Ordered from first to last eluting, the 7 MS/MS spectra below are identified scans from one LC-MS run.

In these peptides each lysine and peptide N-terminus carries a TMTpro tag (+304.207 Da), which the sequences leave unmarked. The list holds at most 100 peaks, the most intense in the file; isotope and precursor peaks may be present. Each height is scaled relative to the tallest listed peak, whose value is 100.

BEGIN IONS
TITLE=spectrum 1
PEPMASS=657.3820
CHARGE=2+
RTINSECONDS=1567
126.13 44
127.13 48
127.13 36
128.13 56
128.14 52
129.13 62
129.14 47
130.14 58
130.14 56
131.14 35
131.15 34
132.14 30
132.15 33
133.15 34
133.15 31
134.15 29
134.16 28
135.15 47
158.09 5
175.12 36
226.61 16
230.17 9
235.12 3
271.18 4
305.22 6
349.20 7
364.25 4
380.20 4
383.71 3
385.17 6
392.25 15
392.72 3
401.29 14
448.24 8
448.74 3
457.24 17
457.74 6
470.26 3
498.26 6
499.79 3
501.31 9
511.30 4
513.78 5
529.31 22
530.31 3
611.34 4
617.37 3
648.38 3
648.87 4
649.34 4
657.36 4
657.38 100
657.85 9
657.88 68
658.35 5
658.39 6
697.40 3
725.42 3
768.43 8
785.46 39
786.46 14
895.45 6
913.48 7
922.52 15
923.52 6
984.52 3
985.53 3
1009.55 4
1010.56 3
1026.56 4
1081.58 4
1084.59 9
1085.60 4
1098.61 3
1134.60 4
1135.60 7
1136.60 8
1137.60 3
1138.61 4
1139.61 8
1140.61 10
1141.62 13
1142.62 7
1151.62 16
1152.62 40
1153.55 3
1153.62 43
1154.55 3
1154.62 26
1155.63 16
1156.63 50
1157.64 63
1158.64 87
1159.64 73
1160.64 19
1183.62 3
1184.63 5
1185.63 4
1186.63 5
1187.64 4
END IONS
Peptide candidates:
#1 SHPASELLR, 99%
Modified residues: only the fixed ones
Error: +5.4 ppm
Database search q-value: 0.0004
Fragment matches:
175.12	y1
401.29	y3
617.37	y5
785.46	y7
922.52	y8
392.25	b1
529.31	b2
697.40	b4
349.20	b4^2
392.72	b5^2
913.48	b6
457.24	b6^2
1026.56	b7
513.78	b7^2
158.09	y1-NH3
271.18	y2-NH3
768.43	y7-NH3
511.30	b2-H2O
383.71	b5-H2O^2
448.24	b6-H2O^2
364.25	a1
501.31	a2
648.38	prec-H2O^2
648.87	prec-NH3^2
657.38	prec^2
385.17	internal PASE
498.26	internal PASEL
611.34	internal PASELL
305.22	cleaved tag
126.13	tag reporter
127.13	tag reporter
127.13	tag reporter
128.13	tag reporter
128.14	tag reporter
129.13	tag reporter
129.14	tag reporter
130.14	tag reporter
130.14	tag reporter
131.14	tag reporter
131.15	tag reporter
132.14	tag reporter
132.15	tag reporter
133.15	tag reporter
133.15	tag reporter
134.15	tag reporter
134.16	tag reporter
135.15	tag reporter
448.74	b6-H2O^2 13C
457.74	b6^2 13C
530.31	b2 13C
657.88	prec^2 13C
658.39	prec^2 13C2
786.46	y7 13C
923.52	y8 13C

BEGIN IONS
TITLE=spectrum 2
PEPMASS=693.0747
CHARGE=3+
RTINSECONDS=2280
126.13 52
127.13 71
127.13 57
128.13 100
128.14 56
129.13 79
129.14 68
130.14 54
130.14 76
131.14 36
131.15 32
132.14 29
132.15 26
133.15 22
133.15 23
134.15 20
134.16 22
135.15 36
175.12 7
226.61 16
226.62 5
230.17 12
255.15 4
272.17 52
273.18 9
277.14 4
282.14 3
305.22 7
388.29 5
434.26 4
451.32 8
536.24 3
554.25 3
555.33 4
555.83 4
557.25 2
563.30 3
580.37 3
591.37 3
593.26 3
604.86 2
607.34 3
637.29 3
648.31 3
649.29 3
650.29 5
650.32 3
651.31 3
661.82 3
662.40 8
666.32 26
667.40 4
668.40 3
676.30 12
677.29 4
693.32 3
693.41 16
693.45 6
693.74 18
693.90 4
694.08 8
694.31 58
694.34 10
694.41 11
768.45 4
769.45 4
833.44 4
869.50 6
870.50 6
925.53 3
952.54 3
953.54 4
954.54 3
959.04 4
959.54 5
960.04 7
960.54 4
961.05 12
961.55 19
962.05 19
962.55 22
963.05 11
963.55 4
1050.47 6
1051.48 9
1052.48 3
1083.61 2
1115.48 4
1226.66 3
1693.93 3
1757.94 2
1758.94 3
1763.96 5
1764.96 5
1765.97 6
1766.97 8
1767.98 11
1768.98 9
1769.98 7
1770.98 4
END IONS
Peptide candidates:
#1 EEKNVTTSEK, 90%
Modified residues: only the fixed ones
Error: +6.7 ppm
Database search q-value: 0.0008
Fragment matches:
451.32	y1
580.37	y2
667.40	y3
768.45	y4
869.50	y5
434.26	b1
563.30	b2
555.33	b4^2
604.86	b5^2
305.22	cleaved tag
126.13	tag reporter
127.13	tag reporter
127.13	tag reporter
128.13	tag reporter
128.14	tag reporter
129.13	tag reporter
129.14	tag reporter
130.14	tag reporter
130.14	tag reporter
131.14	tag reporter
131.15	tag reporter
132.14	tag reporter
132.15	tag reporter
133.15	tag reporter
133.15	tag reporter
134.15	tag reporter
134.16	tag reporter
135.15	tag reporter
555.83	b4^2 13C
668.40	y3 13C
769.45	y4 13C
870.50	y5 13C

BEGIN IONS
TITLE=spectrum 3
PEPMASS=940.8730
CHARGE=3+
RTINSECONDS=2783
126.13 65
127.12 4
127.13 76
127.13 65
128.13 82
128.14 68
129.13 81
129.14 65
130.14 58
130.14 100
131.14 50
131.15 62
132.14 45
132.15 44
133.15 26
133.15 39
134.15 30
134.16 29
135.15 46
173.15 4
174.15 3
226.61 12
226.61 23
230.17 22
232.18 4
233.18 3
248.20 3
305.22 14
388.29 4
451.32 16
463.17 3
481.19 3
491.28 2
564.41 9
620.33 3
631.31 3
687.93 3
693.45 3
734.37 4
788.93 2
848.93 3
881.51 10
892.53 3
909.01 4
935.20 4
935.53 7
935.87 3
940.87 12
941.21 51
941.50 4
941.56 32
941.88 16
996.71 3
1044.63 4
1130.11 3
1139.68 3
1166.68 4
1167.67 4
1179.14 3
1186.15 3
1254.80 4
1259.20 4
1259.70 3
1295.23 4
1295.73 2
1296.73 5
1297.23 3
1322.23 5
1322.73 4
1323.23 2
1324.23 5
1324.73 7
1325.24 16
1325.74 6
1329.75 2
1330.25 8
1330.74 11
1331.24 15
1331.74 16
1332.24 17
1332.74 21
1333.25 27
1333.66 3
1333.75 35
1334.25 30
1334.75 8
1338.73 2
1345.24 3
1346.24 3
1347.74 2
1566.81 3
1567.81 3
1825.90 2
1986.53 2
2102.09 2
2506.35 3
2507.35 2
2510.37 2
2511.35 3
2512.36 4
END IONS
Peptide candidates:
#1 GEENKGNNDEEKLK, 99%
Modified residues: only the fixed ones
Error: +7.1 ppm
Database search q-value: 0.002
Fragment matches:
451.32	y1
564.41	y2
996.71	y3
1254.80	y5
491.28	b2
620.33	b3
734.37	b4
1166.68	b5
1566.81	b9
935.20	prec-NH3^3
940.87	prec^3
305.22	cleaved tag
126.13	tag reporter
127.12	tag reporter
127.13	tag reporter
127.13	tag reporter
128.13	tag reporter
128.14	tag reporter
129.13	tag reporter
129.14	tag reporter
130.14	tag reporter
130.14	tag reporter
131.14	tag reporter
131.15	tag reporter
132.14	tag reporter
132.15	tag reporter
133.15	tag reporter
133.15	tag reporter
134.15	tag reporter
134.16	tag reporter
135.15	tag reporter
935.53	prec-NH3^3 13C
935.87	prec-NH3^3 13C2
1167.67	b5 13C
1567.81	b9 13C

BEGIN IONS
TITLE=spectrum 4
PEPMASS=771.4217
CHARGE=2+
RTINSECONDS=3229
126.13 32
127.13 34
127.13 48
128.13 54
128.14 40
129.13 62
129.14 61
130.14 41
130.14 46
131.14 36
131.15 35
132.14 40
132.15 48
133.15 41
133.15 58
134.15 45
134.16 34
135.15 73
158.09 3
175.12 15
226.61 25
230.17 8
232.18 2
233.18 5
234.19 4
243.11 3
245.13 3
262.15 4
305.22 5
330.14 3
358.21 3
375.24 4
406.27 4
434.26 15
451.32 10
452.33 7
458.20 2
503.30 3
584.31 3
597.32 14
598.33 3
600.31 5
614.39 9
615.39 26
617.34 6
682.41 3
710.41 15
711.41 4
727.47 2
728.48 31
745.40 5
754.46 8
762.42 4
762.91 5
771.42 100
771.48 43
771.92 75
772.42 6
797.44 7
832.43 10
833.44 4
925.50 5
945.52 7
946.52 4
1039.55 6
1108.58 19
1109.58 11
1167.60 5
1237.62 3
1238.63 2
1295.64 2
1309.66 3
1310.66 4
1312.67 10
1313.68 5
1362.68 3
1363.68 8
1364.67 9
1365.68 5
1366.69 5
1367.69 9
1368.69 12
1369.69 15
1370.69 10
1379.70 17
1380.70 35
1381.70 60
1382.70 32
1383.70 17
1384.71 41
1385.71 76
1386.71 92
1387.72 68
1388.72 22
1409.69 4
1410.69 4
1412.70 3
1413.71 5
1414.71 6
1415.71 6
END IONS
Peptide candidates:
#1 EYLSQNQLSR, 99%
Modified residues: only the fixed ones
Error: +7.7 ppm
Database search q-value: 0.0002
Fragment matches:
175.12	y1
262.15	y2
375.24	y3
503.30	y4
617.34	y5
745.40	y6
832.43	y7
945.52	y8
1108.58	y9
434.26	b1
597.32	b2
710.41	b3
797.44	b4
925.50	b5
1039.55	b6
1167.60	b7
158.09	y1-NH3
245.13	y2-NH3
358.21	y3-NH3
600.31	y5-NH3
406.27	a1
682.41	a3
762.42	prec-H2O^2
762.91	prec-NH3^2
771.42	prec^2
330.14	internal SQN
458.20	internal SQNQ
305.22	cleaved tag
126.13	tag reporter
127.13	tag reporter
127.13	tag reporter
128.13	tag reporter
128.14	tag reporter
129.13	tag reporter
129.14	tag reporter
130.14	tag reporter
130.14	tag reporter
131.14	tag reporter
131.15	tag reporter
132.14	tag reporter
132.15	tag reporter
133.15	tag reporter
133.15	tag reporter
134.15	tag reporter
134.16	tag reporter
135.15	tag reporter
598.33	b2 13C
711.41	b3 13C
771.92	prec^2 13C
772.42	prec^2 13C2
833.44	y7 13C
946.52	y8 13C
1109.58	y9 13C

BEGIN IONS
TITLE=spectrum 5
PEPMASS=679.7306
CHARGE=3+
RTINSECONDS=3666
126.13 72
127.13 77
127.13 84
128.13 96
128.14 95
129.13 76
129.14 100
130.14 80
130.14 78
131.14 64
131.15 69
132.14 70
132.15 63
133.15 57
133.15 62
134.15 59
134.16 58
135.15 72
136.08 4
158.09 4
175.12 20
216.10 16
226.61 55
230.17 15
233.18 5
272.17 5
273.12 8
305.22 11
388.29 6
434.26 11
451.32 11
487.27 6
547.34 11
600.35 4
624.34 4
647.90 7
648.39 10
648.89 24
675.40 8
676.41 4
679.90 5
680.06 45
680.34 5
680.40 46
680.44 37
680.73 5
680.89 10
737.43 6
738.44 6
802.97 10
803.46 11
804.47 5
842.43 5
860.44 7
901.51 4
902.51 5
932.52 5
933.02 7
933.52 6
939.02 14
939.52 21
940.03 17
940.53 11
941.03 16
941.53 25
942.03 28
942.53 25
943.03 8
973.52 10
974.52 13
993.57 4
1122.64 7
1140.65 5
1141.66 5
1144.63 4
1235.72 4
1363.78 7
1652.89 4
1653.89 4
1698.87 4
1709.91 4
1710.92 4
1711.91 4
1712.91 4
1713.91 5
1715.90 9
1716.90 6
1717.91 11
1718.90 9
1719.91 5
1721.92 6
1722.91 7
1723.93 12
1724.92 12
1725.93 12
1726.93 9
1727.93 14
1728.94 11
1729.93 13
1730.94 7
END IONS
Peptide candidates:
#1 ELQQLQQEKER, 90%
Modified residues: only the fixed ones
Error: +9.2 ppm
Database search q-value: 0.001
Fragment matches:
175.12	y1
993.57	y5
434.26	b1
547.34	b2
675.40	b3
803.46	b4
158.09	y1-NH3
305.22	cleaved tag
126.13	tag reporter
127.13	tag reporter
127.13	tag reporter
128.13	tag reporter
128.14	tag reporter
129.13	tag reporter
129.14	tag reporter
130.14	tag reporter
130.14	tag reporter
131.14	tag reporter
131.15	tag reporter
132.14	tag reporter
132.15	tag reporter
133.15	tag reporter
133.15	tag reporter
134.15	tag reporter
134.16	tag reporter
135.15	tag reporter
676.41	b3 13C
804.47	b4 13C

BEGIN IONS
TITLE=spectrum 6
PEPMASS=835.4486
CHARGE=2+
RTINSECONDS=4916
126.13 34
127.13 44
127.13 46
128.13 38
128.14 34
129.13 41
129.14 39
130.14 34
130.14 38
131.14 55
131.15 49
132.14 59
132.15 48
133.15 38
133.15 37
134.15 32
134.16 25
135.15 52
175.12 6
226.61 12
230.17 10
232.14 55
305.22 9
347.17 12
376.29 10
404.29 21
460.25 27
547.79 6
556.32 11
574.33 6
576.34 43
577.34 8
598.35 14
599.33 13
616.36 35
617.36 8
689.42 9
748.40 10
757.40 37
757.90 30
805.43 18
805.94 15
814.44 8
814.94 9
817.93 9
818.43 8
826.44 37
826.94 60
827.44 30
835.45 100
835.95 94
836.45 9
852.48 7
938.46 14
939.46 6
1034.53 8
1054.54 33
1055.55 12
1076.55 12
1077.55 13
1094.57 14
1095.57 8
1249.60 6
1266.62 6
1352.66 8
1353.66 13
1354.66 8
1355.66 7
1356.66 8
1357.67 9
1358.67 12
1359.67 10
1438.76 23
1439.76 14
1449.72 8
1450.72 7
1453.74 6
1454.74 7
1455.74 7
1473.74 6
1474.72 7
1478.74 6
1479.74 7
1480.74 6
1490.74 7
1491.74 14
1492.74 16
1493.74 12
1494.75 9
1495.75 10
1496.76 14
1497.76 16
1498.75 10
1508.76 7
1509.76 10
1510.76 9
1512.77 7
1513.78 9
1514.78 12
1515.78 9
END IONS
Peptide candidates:
#1 VGDLYSDLRDGR, 98%
Modified residues: only the fixed ones
Error: +4.2 ppm
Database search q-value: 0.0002
Fragment matches:
175.12	y1
232.14	y2
347.17	y3
616.36	y5
1094.57	y9
547.79	y9^2
1266.62	y11
404.29	b1
576.34	b3
689.42	b4
852.48	b5
1054.54	b7
1438.76	b10
748.40	b11^2
598.35	y5-H2O
599.33	y5-NH3
1076.55	y9-H2O
1077.55	y9-NH3
1249.60	y11-NH3
376.29	a1
826.44	prec-H2O^2
826.94	prec-NH3^2
835.45	prec^2
305.22	cleaved tag
126.13	tag reporter
127.13	tag reporter
127.13	tag reporter
128.13	tag reporter
128.14	tag reporter
129.13	tag reporter
129.14	tag reporter
130.14	tag reporter
130.14	tag reporter
131.14	tag reporter
131.15	tag reporter
132.14	tag reporter
132.15	tag reporter
133.15	tag reporter
133.15	tag reporter
134.15	tag reporter
134.16	tag reporter
135.15	tag reporter
577.34	b3 13C
617.36	y5 13C
827.44	prec-NH3^2 13C
835.95	prec^2 13C
836.45	prec^2 13C2
1055.55	b7 13C
1095.57	y9 13C
1439.76	b10 13C

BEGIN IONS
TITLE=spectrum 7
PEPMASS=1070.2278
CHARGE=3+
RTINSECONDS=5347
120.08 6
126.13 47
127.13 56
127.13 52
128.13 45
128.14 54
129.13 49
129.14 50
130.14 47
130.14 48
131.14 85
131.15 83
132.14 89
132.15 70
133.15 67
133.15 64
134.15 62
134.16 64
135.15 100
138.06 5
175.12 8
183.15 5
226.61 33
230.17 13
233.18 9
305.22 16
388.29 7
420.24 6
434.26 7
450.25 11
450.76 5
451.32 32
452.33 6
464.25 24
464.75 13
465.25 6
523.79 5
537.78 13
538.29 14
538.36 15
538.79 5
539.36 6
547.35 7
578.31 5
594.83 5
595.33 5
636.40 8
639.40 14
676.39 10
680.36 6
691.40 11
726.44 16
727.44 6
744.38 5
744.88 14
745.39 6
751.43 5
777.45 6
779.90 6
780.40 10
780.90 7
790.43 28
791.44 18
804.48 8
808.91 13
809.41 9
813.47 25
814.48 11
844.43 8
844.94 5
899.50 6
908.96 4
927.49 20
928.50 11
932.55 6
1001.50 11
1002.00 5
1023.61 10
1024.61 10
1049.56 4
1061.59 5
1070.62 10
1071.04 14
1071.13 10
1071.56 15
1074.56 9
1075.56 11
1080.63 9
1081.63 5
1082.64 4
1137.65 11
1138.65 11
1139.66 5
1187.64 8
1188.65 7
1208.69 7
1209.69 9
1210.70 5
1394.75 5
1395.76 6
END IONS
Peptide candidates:
#1 ELENHFLGGGEAGAQGEAGGPLSSTSK, 99%
Modified residues: only the fixed ones
Error: +10.0 ppm
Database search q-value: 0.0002
Fragment matches:
451.32	y1
538.36	y2
639.40	y3
726.44	y4
813.47	y5
1023.61	y7
1080.63	y8
1137.65	y9
1208.69	y10
1394.75	y12
434.26	b1
547.35	b2
676.39	b3
790.43	b4
927.49	b5
464.25	b5^2
1074.56	b6
537.78	b6^2
1187.64	b7
744.38	b11^2
779.90	b12^2
899.50	a5
120.08	imm F
305.22	cleaved tag
126.13	tag reporter
127.13	tag reporter
127.13	tag reporter
128.13	tag reporter
128.14	tag reporter
129.13	tag reporter
129.14	tag reporter
130.14	tag reporter
130.14	tag reporter
131.14	tag reporter
131.15	tag reporter
132.14	tag reporter
132.15	tag reporter
133.15	tag reporter
133.15	tag reporter
134.15	tag reporter
134.16	tag reporter
135.15	tag reporter
452.33	y1 13C
464.75	b5^2 13C
465.25	b5^2 13C2
538.29	b6^2 13C
538.79	b6^2 13C2
539.36	y2 13C
727.44	y4 13C
780.40	b12^2 13C
780.90	b12^2 13C2
791.44	b4 13C
814.48	y5 13C
928.50	b5 13C
1024.61	y7 13C
1075.56	b6 13C
1081.63	y8 13C
1082.64	y8 13C2
1138.65	y9 13C
1139.66	y9 13C2
1188.65	b7 13C
1209.69	y10 13C
1210.70	y10 13C2
1395.76	y12 13C

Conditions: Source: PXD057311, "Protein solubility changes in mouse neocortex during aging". Sample organism: Mus musculus. The peptides result from digestion with trypsin. Setup: Orbitrap Exploris 480, HCD.